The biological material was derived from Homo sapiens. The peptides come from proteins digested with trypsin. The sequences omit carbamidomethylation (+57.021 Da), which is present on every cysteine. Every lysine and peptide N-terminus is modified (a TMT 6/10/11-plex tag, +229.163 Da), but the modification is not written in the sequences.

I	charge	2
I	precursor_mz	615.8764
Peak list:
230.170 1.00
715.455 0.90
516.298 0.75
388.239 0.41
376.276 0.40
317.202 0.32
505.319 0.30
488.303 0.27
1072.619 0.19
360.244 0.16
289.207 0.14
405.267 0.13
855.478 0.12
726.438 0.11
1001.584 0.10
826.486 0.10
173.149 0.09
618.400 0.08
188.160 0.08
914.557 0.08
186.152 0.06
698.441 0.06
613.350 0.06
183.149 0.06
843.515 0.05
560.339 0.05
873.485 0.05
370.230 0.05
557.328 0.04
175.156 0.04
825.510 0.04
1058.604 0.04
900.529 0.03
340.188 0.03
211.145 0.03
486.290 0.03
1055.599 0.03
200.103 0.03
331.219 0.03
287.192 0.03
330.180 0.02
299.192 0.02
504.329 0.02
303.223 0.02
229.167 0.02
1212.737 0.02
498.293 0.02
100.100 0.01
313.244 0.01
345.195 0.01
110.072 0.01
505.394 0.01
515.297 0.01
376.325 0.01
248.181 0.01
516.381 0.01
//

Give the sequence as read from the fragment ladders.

The precursor sits at m/z 615.8764 with charge 2+, so the neutral mass is 1229.738 Da.

From a start of water plus a proton (19.018), the y ions read from the C-terminal end:
y1 376.276: +357.258 = K(+229.16)
y2 505.319: +129.043 = E
y3 618.400: +113.081 = L/I
y4 715.455: +97.055 = P
y5 843.515: +128.060 = Q
y6 914.557: +71.042 = A
Remainder from the last y ion to MH+: 316.19 = S with the terminal +229.16

b series | from N-terminus | start H+ (1.007):
b1 317.202: +316.195 = S with the terminal +229.16
b2 388.239: +71.037 = A
b3 516.298: +128.059 = Q
b4 613.350: +97.052 = P
b5 726.438: +113.088 = L/I
b6 855.478: +129.040 = E
The last b ion falls 357.26 short of MH+ minus water, which corresponds to K(+229.16)

Match: SAQPIEK, calculated mass 1229.739 Da. The mass differences alone cannot distinguish L from I.

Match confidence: confident, 99%
Assignments:
376.276	y1
505.319	y2
618.400	y3
715.455	y4
843.515	y5
914.557	y6
317.202	b1
388.239	b2
516.298	b3
613.350	b4
726.438	b5
855.478	b6
825.510	y5-H2O
826.486	y5-NH3
370.230	b2-H2O
289.207	a1
360.244	a2
488.303	a3
698.441	a5
183.149	int(PI-CO)
200.103	int(AQ)
211.145	int(PI)
340.188	int(PIE)
230.170	intact tag